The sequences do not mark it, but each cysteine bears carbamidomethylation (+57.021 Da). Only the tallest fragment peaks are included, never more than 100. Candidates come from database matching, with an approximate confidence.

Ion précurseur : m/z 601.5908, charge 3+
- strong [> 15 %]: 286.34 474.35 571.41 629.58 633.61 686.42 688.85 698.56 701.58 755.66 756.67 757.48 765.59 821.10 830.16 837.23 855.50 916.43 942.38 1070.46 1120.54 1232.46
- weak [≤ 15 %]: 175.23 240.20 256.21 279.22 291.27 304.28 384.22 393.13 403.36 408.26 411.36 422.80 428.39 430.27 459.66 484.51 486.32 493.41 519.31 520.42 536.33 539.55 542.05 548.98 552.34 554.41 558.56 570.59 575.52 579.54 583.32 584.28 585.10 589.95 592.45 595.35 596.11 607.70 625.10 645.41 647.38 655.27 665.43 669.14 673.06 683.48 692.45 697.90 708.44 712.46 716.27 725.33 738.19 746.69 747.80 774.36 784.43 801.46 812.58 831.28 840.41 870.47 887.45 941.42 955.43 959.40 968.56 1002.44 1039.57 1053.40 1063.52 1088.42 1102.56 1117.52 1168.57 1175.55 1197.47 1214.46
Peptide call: GSEQGSHGFDDDPAVER
P(correct): 0.99
PTMs: none
Monoisotopic mass: 1801.7503 Da
Mass error: +0.1 ppm
Intensity explained: 41%
Cleavages seen: 15 of 16
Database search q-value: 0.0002
Measured neutral mass: 1801.751 Da
Order not shown by the fragments: G1-S2
Fragment annotation:
y1 +R	175.23
y2 +E	304.28
y3 +V	403.36
y4 +A	474.35
y5 +P	571.41
y5++	286.34
y6 +D	686.42
y7 +D	801.46
y8 +D	916.43
y9 +F	1063.52
y10 +G	1120.54
y11++ +H	629.58
y12++ +S	673.06
y13++ +G	701.58
y14++ +Q	765.59
y15++ +E	830.16
b7	683.48
b9 +GF	887.45
b10 +D	1002.44
b11 +D	1117.52
b12 +D	1232.46
y7-NH3	784.43
y10-H2O	1102.56
y15-H2O++	821.10
b3-H2O	256.21
b4-H2O	384.22
b12-H2O	1214.46

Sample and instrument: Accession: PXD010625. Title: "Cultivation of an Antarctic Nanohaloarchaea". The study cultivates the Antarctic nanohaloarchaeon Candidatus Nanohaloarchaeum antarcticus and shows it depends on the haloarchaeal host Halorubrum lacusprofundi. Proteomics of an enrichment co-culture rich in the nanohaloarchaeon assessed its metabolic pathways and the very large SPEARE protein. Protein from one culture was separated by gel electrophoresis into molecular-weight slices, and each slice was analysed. Sample details: run type: fraction series; organism: Candidatus Nanohaloarchaeum antarcticus with Halorubrum lacusprofundi (enrichment co-culture); material: cells (whole cell protein extract); extract: SDS-PAGE gel slice, in-gel trypsin digest; fraction: gel slice below 52 kDa. Digested with trypsin. Run on Orbitrap Fusion Lumos. The fragment scans are low resolution (about ±0.5 m/z).